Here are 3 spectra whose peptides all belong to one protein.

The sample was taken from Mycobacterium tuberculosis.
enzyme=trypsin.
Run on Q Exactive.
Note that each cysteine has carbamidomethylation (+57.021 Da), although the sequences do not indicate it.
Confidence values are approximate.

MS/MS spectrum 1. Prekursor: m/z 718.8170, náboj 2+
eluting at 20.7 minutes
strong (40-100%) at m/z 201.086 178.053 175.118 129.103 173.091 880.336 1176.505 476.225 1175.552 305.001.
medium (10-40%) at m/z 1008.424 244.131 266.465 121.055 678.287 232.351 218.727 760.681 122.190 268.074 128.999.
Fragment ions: 201.086 [b2], 175.118 [y1], 173.091 [a2], 880.336 [y7], 476.225 [y3], 1008.424 [y8], 678.287 [y5]
Top hit: AEIDKSDSDWDR
Confidence in the match: 0.99
Other contenders: n/a

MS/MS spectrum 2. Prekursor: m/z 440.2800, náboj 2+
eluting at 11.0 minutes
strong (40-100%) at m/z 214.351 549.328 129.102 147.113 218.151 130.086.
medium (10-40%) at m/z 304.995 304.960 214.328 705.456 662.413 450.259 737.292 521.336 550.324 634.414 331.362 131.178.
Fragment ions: 549.328 [b5], 129.102 [y1-18], 147.113 [y1], 218.151 [y2], 130.086 [y1-17], 662.413 [b6], 450.259 [b4], 521.336 [a5], 634.414 [a6]
Top hit: GRHVVLAK
Confidence in the match: 0.99
Other contenders: n/a

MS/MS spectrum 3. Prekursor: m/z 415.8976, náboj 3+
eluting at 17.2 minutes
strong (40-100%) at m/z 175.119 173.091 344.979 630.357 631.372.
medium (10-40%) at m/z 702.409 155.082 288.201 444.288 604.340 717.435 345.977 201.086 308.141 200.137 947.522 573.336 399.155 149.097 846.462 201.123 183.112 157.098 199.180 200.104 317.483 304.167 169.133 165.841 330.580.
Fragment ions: 175.119 [y1], 717.435 [y6], 200.137 [a3], 947.522 [y8], 846.462 [y7], 157.098 [b2], 200.104 [int(GAA)], 304.167 [y2]
Top hit: VGAATETALKER
Confidence in the match: 0.99
Other contenders: n/a

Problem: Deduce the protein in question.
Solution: Chaperonin GroEL 1 (groEL1, P9WPE9).

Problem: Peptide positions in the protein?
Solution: GRHVVLAK (34-41), AEIDKSDSDWDR (349-360), VGAATETALKER (379-390).

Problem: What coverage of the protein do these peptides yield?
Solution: That is 32 of 539 residues, so 6%.